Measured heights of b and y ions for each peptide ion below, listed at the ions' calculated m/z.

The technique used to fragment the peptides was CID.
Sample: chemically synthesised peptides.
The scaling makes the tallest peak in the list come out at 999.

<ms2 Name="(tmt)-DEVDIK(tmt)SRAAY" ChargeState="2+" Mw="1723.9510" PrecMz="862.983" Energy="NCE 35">
<productMz>345.1971 474.2397 480.2565 519.3189 567.2885 573.3082 576.8323 579.8422 623.3582 626.3666 688.3351 690.8879 701.4088 736.9273 772.4459 801.4192 924.5464 1037.6305 1152.6575 1158.6770 1245.7091 1251.7258 1380.7684</productMz>
<intensity>160 190 20 330 60 100 40 20 20 80 999 989 270 80 210 50 100 959 150 50 20 130 130</intensity>
<label>"b1" "b2" "y4" "y7++" "y5" "b3" "y8++" "b6++" "b7++" "y9++" "b4" "y10++" "b8++" "b9++" "b10++" "b5" "y6" "y7" "y8" "b6" "b7" "y9" "y10"</label>
</ms2>

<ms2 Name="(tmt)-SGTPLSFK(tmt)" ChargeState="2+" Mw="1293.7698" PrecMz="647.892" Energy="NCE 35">
<productMz>317.2022 374.2237 376.2757 410.7601 475.2714 489.7947 523.3442 610.3762 685.4082 723.4603 772.4402 820.5130 919.5087 921.5607 978.5822</productMz>
<intensity>90 110 240 10 579 20 190 270 130 60 120 999 100 70 130</intensity>
<label>"b1" "b2" "y1" "y5++" "b3" "y7++" "y2" "y3" "b5" "y4" "b6" "y5" "b7" "y6" "y7"</label>
</ms2>

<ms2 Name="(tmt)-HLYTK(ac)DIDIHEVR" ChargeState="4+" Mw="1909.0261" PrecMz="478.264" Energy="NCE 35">
<productMz>175.1190 240.6602 270.6481 274.1874 322.1919 327.1901 343.8571 367.2291 372.7157 384.7036 389.5436 403.2299 419.8941 423.2262 441.2456 457.5888 457.7685 498.7591 503.2751 515.2820 540.2889 546.2892 571.8240 579.3121 583.8118 629.3375 634.3357 643.3765 653.3729 685.8795 715.8674 744.4242 768.3999 996.5109</productMz>
<intensity>30 20 270 50 70 999 20 210 30 40 10 160 30 50 200 70 110 70 30 380 90 30 60 40 150 709 300 60 20 30 50 40 30 10</intensity>
<label>"y1" "b2++" "y4++" "y2" "b3++" "y5++" "b6+++" "b1" "b4++" "y6++" "y9+++" "y3" "b8+++" "y10+++" "y7++" "b9+++" "b5++" "y8++" "b10+++" "b6++" "y4" "b11+++" "b7++" "b12+++" "y9++" "b8++" "y10++" "b3" "y5" "b9++" "y11++" "b4" "y6" "y8"</label>
</ms2>

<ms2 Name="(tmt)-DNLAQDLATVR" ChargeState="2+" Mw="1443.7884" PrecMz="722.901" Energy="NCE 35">
<productMz>274.1874 345.1971 375.2350 446.2722 459.2401 559.3562 572.3242 643.3613 674.3832 771.4199 802.4418 873.4789 886.4468 986.5629 999.5308 1070.5680 1100.6058 1171.6156 1270.6841</productMz>
<intensity>10 120 20 30 100 939 150 160 60 100 60 160 999 70 90 100 160 50 30</intensity>
<label>"y2" "b1" "y3" "y4" "b2" "y5" "b3" "b4" "y6" "b5" "y7" "y8" "b6" "y9" "b7" "b8" "y10" "b9" "b10"</label>
</ms2>

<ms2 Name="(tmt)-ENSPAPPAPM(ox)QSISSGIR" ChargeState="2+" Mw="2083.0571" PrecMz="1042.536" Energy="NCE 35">
<productMz>473.2557 560.2878 728.3776 993.5203 994.4986 1091.5514 1356.6940 1524.7839</productMz>
<intensity>111 222 999 444 111 222 666 222</intensity>
<label>"b2" "b3" "b5" "b8" "y9" "y10" "y13" "y15"</label>
</ms2>

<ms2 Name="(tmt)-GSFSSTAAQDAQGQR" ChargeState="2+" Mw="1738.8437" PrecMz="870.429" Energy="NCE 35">
<productMz>287.1917 360.1990 374.2237 488.2576 521.2921 559.2947 608.3242 674.3217 695.3562 796.4039 802.3802 873.4173 938.4781 944.4544 1045.5021 1066.5366 1132.5342 1181.5636 1219.5662 1252.6007 1366.6345 1380.6593 1437.6808 1453.6666 1565.7394</productMz>
<intensity>20 30 60 30 90 999 100 70 100 150 60 30 140 100 100 120 110 859 120 80 60 80 30 50 70</intensity>
<label>"b1" "y3" "b2" "y4" "b3" "y5" "b4" "y6" "b5" "b6" "y7" "y8" "b8" "y9" "y10" "b9" "y11" "b10" "y12" "b11" "y13" "b12" "b13" "y14" "b14"</label>
</ms2>

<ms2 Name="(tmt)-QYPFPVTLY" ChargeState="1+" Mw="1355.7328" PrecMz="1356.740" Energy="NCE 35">
<productMz>521.2921 592.3341 618.3448 739.4025 765.4133 836.4553 862.4661 961.5345 999.5186 1062.5822 1175.6663</productMz>
<intensity>509 150 70 10 769 300 70 859 519 569 999</intensity>
<label>"b2" "y5" "b3" "y6" "b4" "y7" "b5" "b6" "y8" "b7" "b8"</label>
</ms2>

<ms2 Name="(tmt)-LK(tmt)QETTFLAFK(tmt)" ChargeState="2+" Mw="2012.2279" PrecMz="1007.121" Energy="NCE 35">
<productMz>343.2543 376.2757 427.7705 523.3442 580.3580 593.3395 594.3813 653.8922 657.3688 700.5121 707.4653 710.4342 745.9528 819.4870 828.5707 835.9977 854.5338 955.5814 957.6133 1056.6292 1058.6610 1159.7087 1185.6716 1306.7771 1313.7302 1419.8612 1490.8983 1637.9667 1670.9882</productMz>
<intensity>60 519 50 739 90 40 569 160 20 350 200 400 609 170 180 789 400 340 639 440 140 230 270 450 579 999 989 739 230</intensity>
<label>"b1" "y1" "y5++" "y2" "b6++" "y8++" "y3" "b7++" "y9++" "b2" "y4" "b8++" "b9++" "b10++" "b3" "y10++" "y5" "y6" "b4" "y7" "b5" "b6" "y8" "b7" "y9" "b8" "b9" "b10" "y10"</label>
</ms2>

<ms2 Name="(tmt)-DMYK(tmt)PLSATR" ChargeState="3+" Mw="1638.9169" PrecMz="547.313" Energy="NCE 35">
<productMz>175.1190 274.1635 345.1971 347.2037 434.2358 476.2376 498.7831 501.3189 582.8505 603.8515 639.3010 644.3726 647.3675 648.3708 682.8860 733.4099 996.5588</productMz>
<intensity>90 10 220 30 40 110 999 120 160 190 160 310 380 879 430 470 20</intensity>
<label>"y1" "y5++" "b1" "y3" "y4" "b2" "b4++" "y7++" "y8++" "b6++" "b3" "y6" "b7++" "y9++" "b8++" "b9++" "b4"</label>
</ms2>